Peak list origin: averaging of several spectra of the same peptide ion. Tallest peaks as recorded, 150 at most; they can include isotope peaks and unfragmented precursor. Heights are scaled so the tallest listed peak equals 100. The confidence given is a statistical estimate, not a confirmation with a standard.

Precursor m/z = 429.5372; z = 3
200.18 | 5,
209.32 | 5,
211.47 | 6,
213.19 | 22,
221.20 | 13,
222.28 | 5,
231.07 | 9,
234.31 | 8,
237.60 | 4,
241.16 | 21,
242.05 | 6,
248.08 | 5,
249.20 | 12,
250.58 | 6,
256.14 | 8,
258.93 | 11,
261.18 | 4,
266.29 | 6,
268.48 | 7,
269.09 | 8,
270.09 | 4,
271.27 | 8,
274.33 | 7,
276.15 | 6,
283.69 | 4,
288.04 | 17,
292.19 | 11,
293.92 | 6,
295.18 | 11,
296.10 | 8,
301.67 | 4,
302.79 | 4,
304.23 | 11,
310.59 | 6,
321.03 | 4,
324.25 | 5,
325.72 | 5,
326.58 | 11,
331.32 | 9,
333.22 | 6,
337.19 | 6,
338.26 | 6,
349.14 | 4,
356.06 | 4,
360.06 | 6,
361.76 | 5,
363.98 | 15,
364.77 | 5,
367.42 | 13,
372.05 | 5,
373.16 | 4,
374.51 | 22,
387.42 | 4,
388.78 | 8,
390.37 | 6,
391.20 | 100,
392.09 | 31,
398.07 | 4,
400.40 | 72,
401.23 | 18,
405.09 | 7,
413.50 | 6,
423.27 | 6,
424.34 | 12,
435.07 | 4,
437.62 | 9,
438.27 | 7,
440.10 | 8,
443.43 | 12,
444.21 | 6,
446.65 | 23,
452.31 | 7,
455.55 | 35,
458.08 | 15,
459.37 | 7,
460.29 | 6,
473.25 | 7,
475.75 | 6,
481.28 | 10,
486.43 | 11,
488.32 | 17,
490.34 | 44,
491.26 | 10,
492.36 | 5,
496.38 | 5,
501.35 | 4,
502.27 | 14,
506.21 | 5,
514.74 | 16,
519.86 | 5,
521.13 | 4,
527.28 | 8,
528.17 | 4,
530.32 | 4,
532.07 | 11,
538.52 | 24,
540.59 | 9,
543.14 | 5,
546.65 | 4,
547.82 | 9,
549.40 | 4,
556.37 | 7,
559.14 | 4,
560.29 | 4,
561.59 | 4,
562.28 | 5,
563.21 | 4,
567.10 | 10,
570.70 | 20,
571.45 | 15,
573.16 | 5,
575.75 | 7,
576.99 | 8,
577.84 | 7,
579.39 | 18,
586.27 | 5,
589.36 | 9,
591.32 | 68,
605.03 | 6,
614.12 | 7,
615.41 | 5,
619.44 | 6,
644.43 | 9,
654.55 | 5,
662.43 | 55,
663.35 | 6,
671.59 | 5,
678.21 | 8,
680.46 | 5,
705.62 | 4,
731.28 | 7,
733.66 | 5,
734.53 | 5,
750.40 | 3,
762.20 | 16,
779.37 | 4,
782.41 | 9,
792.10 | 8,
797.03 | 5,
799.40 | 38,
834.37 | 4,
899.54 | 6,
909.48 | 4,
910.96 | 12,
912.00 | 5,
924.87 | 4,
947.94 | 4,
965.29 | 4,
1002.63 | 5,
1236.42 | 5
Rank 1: EETQHATVSER
Confidence: 0.99
Formula: C51H83N17O22; Monoisotopic mass: 1285.5899 Da; Share of listed intensity explained: 35%; Backbone bonds with an ion: 8 of 10; Order taken from the database: T3-Q4, E10-R11
Fragment annotation:
a2 231.07
b2-18 241.16
y2 304.23
y3 391.20
y3 isotope 392.09
y7(2+) 400.40
b4 488.32
y4 490.34
y4 isotope 491.26
y9(2+) 514.74
b10-18(2+) 547.82
y10(2+) 579.39
y5 591.32
y6 662.43
y6 isotope 663.35
y7-17 782.41
y7 799.40

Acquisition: Source organism: Escherichia coli. The experiment used HCD for fragmentation. MS2 resolution: low (0.5 m/z tolerance).